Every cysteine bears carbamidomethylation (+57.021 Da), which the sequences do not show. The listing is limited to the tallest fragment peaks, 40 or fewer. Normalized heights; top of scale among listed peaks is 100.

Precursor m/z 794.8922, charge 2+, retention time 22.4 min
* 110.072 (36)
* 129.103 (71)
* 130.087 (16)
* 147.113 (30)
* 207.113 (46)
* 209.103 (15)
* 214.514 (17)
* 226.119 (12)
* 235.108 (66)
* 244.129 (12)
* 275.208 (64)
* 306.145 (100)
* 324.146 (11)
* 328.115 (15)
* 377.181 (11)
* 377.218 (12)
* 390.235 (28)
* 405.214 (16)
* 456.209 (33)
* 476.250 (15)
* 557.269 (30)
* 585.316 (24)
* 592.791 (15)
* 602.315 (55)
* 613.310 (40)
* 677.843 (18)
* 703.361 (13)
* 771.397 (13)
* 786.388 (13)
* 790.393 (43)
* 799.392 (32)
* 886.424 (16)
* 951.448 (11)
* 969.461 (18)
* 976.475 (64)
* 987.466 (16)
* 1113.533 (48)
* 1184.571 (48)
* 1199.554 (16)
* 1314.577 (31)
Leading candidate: SFAVAHWSTPDDKK
Confidence: almost certain
Also possible: none in contention
Chemical formula: C72H105N19O22
Calculated monoisotopic mass: 1587.7682 Da
Matched intensity: 95%
Backbone bonds with an ion: 11 of 13
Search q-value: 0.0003
Organism: Xenopus laevis
Order not shown by the fragments: S1-F2, P10-D11
Assigned peaks: 110.072 imm H | 129.103 y1-H2O | 130.087 y1-NH3 | 147.113 y1 | 207.113 a2 | 209.103 internal AH | 235.108 b2 | 244.129 internal DK | 275.208 y2 | 306.145 b3 | 324.146 internal HW | 328.115 internal PDD | 377.218 a4 | 390.235 y3 | 405.214 b4 | 456.209 internal PDDK | 476.250 b5 | 557.269 y9^2 | 585.316 a6 | 592.791 y10^2 | 602.315 y5 | 613.310 b6 | 677.843 y12^2 | 703.361 y6 | 771.397 a7 | 790.393 y7 | 799.392 b7 | 886.424 b8 | 969.461 b9-H2O | 976.475 y8 | 987.466 b9 | 1113.533 y9 | 1184.571 y10 | 1199.554 b11 | 1314.577 b12

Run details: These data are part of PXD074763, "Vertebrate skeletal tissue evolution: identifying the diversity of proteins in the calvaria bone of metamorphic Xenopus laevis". The sample was obtained from Xenopus laevis. Experimental condition: material: calvaria bone (frontoparietal); time: stage NF60 (metamorphic tadpole). The protein sample was treated with trypsin for digestion. Precursors were fragmented using HCD; instrument: Q Exactive HF-X.